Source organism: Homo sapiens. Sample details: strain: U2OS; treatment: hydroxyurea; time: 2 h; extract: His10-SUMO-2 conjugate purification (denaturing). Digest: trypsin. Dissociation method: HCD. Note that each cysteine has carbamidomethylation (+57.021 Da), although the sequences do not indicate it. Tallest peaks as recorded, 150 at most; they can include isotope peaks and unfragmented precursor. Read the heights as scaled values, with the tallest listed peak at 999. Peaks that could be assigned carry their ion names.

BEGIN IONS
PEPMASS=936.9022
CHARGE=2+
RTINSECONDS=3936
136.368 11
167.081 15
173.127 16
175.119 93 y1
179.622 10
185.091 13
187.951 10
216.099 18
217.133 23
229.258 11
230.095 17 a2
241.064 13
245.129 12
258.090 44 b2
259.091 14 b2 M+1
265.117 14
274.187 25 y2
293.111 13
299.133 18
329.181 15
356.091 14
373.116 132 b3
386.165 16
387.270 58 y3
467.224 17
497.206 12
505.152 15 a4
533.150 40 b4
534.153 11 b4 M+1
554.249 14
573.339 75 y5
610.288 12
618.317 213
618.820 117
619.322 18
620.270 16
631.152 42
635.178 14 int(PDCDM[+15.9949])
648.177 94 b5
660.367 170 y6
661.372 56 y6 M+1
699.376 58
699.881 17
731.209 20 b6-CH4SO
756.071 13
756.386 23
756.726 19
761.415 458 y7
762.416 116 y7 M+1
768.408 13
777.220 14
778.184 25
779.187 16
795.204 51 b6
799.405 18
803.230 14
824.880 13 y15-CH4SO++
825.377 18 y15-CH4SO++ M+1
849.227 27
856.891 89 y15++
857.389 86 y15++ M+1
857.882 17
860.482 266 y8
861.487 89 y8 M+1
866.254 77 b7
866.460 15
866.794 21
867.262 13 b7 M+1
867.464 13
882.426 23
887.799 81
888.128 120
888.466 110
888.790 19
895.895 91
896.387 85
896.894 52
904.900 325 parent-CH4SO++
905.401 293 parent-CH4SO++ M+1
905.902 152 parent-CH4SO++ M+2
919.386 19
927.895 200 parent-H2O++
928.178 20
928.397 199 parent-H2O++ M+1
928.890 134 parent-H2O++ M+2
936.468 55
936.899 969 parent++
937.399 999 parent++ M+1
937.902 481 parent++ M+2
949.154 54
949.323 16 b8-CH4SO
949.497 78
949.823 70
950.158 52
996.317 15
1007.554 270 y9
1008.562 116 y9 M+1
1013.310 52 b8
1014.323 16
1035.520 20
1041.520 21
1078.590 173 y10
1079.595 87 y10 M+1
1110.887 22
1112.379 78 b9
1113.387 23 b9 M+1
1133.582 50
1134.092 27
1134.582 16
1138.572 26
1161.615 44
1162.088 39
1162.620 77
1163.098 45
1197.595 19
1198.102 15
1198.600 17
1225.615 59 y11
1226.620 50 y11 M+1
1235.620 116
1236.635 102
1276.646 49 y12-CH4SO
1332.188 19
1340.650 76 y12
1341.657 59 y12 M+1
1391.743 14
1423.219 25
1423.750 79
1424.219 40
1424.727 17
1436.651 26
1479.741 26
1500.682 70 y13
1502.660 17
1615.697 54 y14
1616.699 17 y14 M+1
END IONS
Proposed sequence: CPDCDM[+15.9949]AFVTSGELVR (near certain, 99%)
Modifications: oxidation on M6 | Formula: C76H121N21O28S3 | Calculated mass: 1871.7852 Da | Organism: Homo sapiens | Stretches of unproven order: G12-E13